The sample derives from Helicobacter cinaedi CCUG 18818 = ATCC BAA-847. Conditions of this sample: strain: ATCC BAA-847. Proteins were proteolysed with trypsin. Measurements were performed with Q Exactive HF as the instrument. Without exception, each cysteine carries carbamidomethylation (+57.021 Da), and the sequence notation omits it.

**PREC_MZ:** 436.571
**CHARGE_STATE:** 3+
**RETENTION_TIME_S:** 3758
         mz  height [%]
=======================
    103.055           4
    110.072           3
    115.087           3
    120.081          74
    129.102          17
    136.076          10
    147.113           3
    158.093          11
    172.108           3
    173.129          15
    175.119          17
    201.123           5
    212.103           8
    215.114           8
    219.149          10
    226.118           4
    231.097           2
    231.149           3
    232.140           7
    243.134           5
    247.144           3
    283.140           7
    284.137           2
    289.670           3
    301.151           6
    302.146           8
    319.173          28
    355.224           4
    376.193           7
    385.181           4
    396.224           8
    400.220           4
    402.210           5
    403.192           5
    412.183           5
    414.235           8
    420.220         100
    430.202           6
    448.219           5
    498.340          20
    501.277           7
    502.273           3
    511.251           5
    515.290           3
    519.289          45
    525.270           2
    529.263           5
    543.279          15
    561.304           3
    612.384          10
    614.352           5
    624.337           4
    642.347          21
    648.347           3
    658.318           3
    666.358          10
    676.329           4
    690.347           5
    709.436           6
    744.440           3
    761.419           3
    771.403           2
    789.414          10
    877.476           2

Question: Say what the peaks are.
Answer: 175.119 = y(1) +R, 232.140 = y(2) +G, 319.173 = y(3) +S, 420.220 = y(4) +T, 519.289 = y(5) +V, 666.358 = y(6) +F, 301.151 = b(3) +GDK, 414.235 = b(4) +I, 543.279 = b(5) +E, 642.347 = b(6) +V, 789.414 = b(7) +F, 158.093 = y(1)-17, 215.114 = y(2)-17, 302.146 = y(3)-17, 402.210 = y(4)-18, 403.192 = y(4)-17, 501.277 = y(5)-18, 648.347 = y(6)-18, 283.140 = b(3)-18, 396.224 = b(4)-18, 525.270 = b(5)-18, 624.337 = b(6)-18, 771.403 = b(7)-18, 614.352 = a(6), 761.419 = a(7), 173.129 = int(VT-28), 201.123 = int(VT), 219.149 = int(VF-28), 243.134 = int(IE), 247.144 = int(VF), 120.081 = Imm-F

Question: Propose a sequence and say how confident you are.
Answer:
#1 GDKIEVFVTSGR - near certain, 99%

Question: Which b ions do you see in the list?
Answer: b3, b4, b5, b6 and b7.

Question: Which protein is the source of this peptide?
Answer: Ribosomal protein S1 (rpsA, A0AAI8MLW1), residues 75 to 86.